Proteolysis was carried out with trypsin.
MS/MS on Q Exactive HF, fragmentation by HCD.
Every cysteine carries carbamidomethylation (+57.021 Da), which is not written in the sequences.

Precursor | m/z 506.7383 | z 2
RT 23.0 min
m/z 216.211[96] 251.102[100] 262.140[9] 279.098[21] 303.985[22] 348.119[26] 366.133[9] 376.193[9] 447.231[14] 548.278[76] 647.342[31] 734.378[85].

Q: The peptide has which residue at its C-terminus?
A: R, arginine.

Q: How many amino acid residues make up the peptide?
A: 9 amino acid residues.

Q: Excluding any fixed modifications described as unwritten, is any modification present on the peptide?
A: No modifications to list.

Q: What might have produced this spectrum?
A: DYSVTANSR (99%)

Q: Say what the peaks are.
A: 251.102: a2 | 279.098: b2 | 348.119: b3-H2O | 366.133: b3 | 376.193: y3 | 447.231: y4 | 548.278: y5 | 647.342: y6 | 734.378: y7

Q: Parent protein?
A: L-lactate dehydrogenase B-A chain (ldhba, Q9PVK4), residues 83 to 91 (other genes whose proteins hold it: 1).

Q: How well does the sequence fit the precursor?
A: Since the calculated m/z is 506.7383, the error works out to -0.1 ppm.

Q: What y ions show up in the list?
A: y3, y4, y5, y6 and y7.